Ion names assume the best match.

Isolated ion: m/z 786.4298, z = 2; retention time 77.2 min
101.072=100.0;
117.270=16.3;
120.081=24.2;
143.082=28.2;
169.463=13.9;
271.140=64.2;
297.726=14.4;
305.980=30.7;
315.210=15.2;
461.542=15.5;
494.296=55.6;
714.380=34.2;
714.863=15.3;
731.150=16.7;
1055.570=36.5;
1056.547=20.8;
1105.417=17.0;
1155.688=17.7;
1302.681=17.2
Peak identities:
494.30: y4
714.38: y6
1055.57: y9
143.08: b2
271.14: b3
101.07: imm. Q
120.08: imm. F
Possible identities:
* AAQFVDLLGYFSLK 0.90
Formula: C76H114N16O20 | Precursor error: +3.5 ppm | Explained intensity: 62% | Source protein: E3 ubiquitin-protein ligase UBR4 (UBR4, Q5T4S7) | Location: 3465-3478 | Organism: Homo sapiens | Observed mass: 1570.845 Da | Order not shown by the fragments: F4-V5, D6-L8, G9-Y10, F11-K14

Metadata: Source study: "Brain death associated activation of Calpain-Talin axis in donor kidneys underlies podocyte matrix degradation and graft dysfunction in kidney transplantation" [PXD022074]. The origin of the sample is Homo sapiens. Cleaved with trypsin. MS/MS acquired on Q Exactive HF.